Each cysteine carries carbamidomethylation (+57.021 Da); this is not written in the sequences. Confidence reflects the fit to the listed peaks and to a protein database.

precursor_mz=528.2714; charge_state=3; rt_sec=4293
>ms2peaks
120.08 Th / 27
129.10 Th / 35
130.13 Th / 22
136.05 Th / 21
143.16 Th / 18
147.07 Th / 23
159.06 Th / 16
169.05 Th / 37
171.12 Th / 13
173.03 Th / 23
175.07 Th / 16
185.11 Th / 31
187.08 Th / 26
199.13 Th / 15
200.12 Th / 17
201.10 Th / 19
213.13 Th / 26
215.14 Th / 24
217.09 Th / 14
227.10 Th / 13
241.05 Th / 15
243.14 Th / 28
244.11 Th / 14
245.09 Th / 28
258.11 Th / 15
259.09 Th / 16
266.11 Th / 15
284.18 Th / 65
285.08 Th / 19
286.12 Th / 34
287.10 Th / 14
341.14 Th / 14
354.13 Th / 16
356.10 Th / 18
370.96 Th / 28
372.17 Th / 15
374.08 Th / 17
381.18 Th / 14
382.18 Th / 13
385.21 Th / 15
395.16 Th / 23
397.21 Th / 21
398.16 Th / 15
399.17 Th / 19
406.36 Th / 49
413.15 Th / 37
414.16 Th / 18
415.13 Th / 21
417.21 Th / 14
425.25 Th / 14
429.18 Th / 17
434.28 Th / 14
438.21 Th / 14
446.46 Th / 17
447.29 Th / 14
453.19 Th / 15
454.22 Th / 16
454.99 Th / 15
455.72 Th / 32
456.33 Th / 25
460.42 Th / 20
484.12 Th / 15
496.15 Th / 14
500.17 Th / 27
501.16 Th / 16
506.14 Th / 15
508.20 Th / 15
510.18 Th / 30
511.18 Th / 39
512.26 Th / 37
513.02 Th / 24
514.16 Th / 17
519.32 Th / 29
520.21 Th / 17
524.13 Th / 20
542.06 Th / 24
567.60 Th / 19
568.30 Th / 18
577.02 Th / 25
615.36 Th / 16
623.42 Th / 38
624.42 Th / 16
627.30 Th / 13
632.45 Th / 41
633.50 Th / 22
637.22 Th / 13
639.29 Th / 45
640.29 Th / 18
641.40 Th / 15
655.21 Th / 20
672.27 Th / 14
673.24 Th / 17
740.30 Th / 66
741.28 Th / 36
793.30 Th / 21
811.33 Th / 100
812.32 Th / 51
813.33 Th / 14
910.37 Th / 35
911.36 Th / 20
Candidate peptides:
1. EGDEELVATLLEHK [99%]
Mods: none
Elemental formula: C68H111N17O26
Theoretical neutral mass: 1581.7886 Da
Error: +2.4 ppm
Explained intensity: 30%
Bonds covered: 7 of 13
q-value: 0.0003
Precursor neutral mass: 1581.792 Da
Stretches of unproven order: E1-L6
Labelled peaks: 811.33 -> y7, 740.30 -> y6, 284.18 -> y2, 812.32 -> y7 13C, 406.36 -> y7++, 639.29 -> y5, 413.15 -> y3, 741.28 -> y6 13C, 129.10 -> y1-H2O, 910.37 -> y8, 455.72 -> y8++, 542.06 -> b5-H2O, 147.07 -> y1, 911.36 -> y8 13C, 640.29 -> y5 13C, 673.24 -> b6, 266.11 -> y2-H2O, 508.20 -> y4-H2O

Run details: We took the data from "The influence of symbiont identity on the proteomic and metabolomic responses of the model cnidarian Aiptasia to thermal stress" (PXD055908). Taxonomy: Exaiptasia diaphana. Proteins were digested with trypsin. Instrument: Orbitrap Fusion Lumos, HCD. Fragment masses are of low resolution, good to about 0.5 m/z.